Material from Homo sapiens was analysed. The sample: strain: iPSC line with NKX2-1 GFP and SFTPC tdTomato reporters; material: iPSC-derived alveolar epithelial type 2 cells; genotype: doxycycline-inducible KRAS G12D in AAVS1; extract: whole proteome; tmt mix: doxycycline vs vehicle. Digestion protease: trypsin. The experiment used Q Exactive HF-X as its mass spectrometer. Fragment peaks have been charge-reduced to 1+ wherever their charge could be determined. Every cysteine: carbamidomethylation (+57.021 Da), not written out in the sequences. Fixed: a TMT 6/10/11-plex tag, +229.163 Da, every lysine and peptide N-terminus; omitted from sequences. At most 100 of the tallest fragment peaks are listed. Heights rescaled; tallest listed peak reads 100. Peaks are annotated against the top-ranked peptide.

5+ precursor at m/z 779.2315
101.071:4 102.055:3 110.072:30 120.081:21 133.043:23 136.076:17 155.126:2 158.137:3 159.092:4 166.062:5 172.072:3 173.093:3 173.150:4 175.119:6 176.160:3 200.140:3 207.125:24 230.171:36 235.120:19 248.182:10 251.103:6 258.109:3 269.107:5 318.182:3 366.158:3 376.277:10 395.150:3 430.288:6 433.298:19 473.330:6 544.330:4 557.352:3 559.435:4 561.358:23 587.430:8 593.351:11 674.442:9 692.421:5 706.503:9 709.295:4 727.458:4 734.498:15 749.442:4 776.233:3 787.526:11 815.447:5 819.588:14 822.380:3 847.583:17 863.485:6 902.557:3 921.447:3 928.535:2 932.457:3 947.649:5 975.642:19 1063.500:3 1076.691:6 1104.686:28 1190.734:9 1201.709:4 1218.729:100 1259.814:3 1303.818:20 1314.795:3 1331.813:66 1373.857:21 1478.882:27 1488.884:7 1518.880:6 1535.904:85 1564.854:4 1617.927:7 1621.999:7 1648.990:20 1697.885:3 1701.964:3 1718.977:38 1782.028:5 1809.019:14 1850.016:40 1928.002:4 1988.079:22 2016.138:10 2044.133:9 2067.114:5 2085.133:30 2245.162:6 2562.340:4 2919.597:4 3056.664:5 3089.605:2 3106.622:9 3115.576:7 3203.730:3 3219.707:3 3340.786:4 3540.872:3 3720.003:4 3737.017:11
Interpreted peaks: 376.277 y1, 433.298 y2, 561.358 y3, 674.442 y4, 787.526 y5, 902.557 y6, 1259.814 y7, 1373.857 y8, 1488.884 y9, 1617.927 y10, 1718.977 y11, 1850.016 y12, 587.430 b1, 734.498 b2, 847.583 b3, 975.642 b4, 1104.686 b5, 1218.729 b6, 1331.813 b7, 1478.882 b8, 1535.904 b9, 1648.990 b10, 1809.019 b11, 544.330 y3-NH3, 2067.114 y14-NH3, 1201.709 b6-NH3, 1314.795 b7-NH3, 1518.880 b9-NH3, 559.435 a1, 706.503 a2, 819.588 a3, 947.649 a4, 1076.691 a5, 1190.734 a6, 1303.818 a7, 207.125 internal PH-CO, 235.120 internal PH, 258.109 internal QE, 269.107 internal HM, 318.182 internal IFG, 366.158 internal PHM, 395.150 internal CPH, 101.071 Imm-Q, 102.055 Imm-E, 110.072 Imm-H, 120.081 Imm-F, 133.043 Imm-C(cam), 230.171 intact tag
Peptide: KFIQENIFGICPHMTEDNKDLIQGK, 0.99
Molecular formula: C163[13C]16H287N39[15N]4O48S2; Share of listed intensity explained: 74%; Cleavages seen: 23 of 24; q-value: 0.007; From protein: Protein disulfide-isomerase A3 (PDIA3, P30101); Organism: Homo sapiens; Residues the ladder does not order: P12-H13